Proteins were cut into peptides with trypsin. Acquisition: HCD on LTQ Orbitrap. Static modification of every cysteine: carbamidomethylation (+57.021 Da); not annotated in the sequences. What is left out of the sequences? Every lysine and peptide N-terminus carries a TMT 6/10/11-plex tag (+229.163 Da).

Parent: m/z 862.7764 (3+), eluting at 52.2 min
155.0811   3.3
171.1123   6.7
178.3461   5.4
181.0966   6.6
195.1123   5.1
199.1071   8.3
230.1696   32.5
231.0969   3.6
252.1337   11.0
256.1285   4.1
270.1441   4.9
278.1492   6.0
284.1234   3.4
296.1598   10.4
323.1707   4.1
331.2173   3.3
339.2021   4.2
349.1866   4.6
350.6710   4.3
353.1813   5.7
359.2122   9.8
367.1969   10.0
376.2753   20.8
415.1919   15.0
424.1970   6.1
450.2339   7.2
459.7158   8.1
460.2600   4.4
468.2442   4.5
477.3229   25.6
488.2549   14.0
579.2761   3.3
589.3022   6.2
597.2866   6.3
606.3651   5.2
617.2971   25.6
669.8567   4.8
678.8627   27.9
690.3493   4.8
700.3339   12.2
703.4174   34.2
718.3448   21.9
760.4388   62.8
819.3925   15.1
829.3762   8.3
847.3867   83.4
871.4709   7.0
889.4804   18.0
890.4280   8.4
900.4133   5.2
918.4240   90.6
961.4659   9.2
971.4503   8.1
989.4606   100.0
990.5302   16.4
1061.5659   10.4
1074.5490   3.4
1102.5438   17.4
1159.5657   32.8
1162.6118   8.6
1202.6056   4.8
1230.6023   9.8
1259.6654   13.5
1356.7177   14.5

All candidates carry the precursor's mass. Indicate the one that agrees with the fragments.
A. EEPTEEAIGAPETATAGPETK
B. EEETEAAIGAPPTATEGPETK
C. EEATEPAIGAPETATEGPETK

Option: B; peptide: EEETEAAIGAPPTATEGPETK. Compare the matched b and y ions: 7 for A, 22 for B and 11 for C.

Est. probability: 99%
Matched peaks: 155.0811 (GP internal), 171.1123 (IG internal), 181.0966 (PT-18 internal), 195.1123 (PP internal), 199.1071 (PT internal), 230.1696 (whole tag), 231.0969 (ET internal), 252.1337 (PTA-18 internal), 270.1441 (PTA internal), 278.1492 (PPT-18 internal), 284.1234 (EGP internal), 296.1598 (PPT internal), 323.1707 (GAPP internal), 331.2173 (a(1)), 339.2021 (IGAP internal), 359.2122 (b(1)), 367.1969 (APPT internal), 376.2753 (y(1)), 460.2600 (a(2)), 468.2442 (PPTAT internal), 477.3229 (y(2)), 488.2549 (b(2)), 589.3022 (a(3)), 597.2866 (PPTATE internal), 606.3651 (y(3)), 617.2971 (b(3)), 669.8567 (y(11)-18^2), 678.8627 (y(11)^2), 690.3493 (a(4)), 700.3339 (b(4)-18), 703.4174 (y(4)), 718.3448 (b(4)), 760.4388 (y(5)), 819.3925 (a(5)), 829.3762 (b(5)-18), 847.3867 (b(5)), 871.4709 (y(6)-18), 889.4804 (y(6)), 890.4280 (a(6)), 900.4133 (b(6)-18), 918.4240 (b(6)), 961.4659 (a(7)), 971.4503 (b(7)-18), 989.4606 (b(7)), 990.5302 (y(7)), 1061.5659 (y(8)), 1074.5490 (a(8)), 1102.5438 (b(8)), 1159.5657 (b(9)), 1162.6118 (y(9)), 1202.6056 (a(10)), 1230.6023 (b(10)), 1259.6654 (y(10)), 1356.7177 (y(11))